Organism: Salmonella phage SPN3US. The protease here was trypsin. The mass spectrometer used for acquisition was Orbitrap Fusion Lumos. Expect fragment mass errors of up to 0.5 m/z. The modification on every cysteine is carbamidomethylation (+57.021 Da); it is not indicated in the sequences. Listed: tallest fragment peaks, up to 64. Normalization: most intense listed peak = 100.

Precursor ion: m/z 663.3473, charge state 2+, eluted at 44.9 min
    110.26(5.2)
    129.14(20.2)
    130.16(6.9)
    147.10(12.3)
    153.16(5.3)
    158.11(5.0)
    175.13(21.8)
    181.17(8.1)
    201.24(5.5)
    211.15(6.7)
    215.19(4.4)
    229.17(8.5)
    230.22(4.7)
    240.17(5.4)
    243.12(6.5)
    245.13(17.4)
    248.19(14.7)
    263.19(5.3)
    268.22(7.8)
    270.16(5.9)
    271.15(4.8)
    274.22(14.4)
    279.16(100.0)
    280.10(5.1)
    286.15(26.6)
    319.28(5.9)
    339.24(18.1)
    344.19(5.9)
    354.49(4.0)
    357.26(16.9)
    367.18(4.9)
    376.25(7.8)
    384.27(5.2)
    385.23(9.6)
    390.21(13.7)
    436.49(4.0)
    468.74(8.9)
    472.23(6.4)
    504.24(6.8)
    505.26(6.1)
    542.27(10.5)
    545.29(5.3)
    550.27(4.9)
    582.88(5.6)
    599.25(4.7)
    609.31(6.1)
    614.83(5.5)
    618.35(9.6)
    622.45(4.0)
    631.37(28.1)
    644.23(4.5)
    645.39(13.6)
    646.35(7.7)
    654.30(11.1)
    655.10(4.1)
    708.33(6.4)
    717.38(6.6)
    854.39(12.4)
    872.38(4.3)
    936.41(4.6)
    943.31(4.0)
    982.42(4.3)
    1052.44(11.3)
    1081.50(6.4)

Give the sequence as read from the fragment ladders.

At charge 2+, a precursor m/z of 663.3473 gives a neutral mass of 1324.680 Da.

We read the y series from the C-terminus, starting from water plus a proton (19.018):
y1 147.10: +128.08 = K/Q
y2 248.19: +101.09 = T
y3 319.28: +71.09 = A
y4 390.21: +70.93 = A
y5 505.26: +115.05 = D
y6 618.35: +113.09 = L/I
y7 717.38: +99.03 = V
y8 854.39: +137.01 = H
The gap from the last y ion to the whole peptide (MH+) is 471.30, which corresponds to a gap that this step does not resolve

The b ladder begins at 1.007 (a proton) and is read from the N-terminus:
b2 245.13: +244.12 = a mass that would fit D + E, or F + P, or L/I + M, or M(+15.99) + P
b3 344.19: +99.06 = V
b4 472.23: +128.04 = K/Q
b5 609.31: +137.08 = H
b6 708.33: +99.02 = V
b8 936.41: +228.08 = a mass that would fit D + L/I, or E + V, or M + P, or N + N

So far the sequence reads [gap 244.12]V(K/Q)HVLDAAT(K/Q), with masses in place of the unread parts. I and L are not distinguished.

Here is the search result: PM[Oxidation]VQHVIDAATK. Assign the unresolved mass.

244.12 Da is PM[Oxidation], whose residues add up to 244.088.
Whole peptide: calculated 1324.681 Da, measured 1324.680.

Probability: 0.99
Labelled peaks:
- 147.10: y1+ +K
- 248.19: y2+ +T
- 319.28: y3+ +A
- 390.21: y4+ +A
- 505.26: y5+ +D
- 618.35: y6+ +I
- 717.38: y7+ +V
- 854.39: y8+ +H
- 614.83: y11++ +M[Oxidation]VQ
- 245.13: b2+ +PM[Oxidation]
- 344.19: b3+ +V
- 472.23: b4+ +Q
- 609.31: b5+ +H
- 708.33: b6+ +V
- 936.41: b8+ +ID
- 468.74: b8++
- 129.14: y1-H2O+
- 654.30: p-H2O++